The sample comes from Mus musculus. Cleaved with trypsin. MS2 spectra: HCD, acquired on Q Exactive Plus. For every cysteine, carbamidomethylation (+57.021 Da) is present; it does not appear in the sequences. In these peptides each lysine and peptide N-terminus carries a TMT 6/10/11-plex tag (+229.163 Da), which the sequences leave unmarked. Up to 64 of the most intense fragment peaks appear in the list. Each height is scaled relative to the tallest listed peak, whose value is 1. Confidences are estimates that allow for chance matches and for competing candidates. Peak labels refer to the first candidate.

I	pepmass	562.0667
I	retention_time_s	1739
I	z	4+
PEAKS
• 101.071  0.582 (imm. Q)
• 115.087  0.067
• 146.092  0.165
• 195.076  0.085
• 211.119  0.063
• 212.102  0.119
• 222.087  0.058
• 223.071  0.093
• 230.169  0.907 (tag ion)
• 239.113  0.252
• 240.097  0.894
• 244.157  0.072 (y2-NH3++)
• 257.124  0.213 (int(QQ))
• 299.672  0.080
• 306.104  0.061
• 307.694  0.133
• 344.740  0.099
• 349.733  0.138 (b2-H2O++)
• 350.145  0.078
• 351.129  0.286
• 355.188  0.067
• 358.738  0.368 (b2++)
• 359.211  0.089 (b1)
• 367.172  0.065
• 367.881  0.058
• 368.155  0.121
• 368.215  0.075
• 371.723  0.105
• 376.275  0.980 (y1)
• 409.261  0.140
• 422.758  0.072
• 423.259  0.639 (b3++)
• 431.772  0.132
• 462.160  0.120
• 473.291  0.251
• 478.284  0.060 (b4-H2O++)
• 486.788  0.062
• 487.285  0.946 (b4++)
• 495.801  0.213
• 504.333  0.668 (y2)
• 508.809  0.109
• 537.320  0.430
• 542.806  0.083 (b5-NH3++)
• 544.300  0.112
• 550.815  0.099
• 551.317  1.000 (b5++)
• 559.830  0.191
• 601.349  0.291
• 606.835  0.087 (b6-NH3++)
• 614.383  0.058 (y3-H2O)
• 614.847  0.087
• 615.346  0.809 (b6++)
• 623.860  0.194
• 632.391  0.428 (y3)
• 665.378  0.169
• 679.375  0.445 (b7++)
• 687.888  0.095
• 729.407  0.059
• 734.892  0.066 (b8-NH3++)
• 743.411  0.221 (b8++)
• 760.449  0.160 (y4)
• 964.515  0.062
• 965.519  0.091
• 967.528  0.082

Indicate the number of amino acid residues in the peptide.
It has 12 residues.

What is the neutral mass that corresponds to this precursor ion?
2244.238 Da, where the mass equals 4 times (m/z − 1.00728).

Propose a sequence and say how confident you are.
EKEQQQQQQQQK
How sure: near certain, 99%

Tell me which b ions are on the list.
b1, b2, b3, b4, b5, b6, b7 and b8.

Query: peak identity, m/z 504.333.
m/z 504.333 corresponds to y2, i.e. the last 2 residues (QK), charge 1+.

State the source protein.
ATP-binding cassette sub-family F member 1 (Abcf1, Q6P542), residues 61 to 72.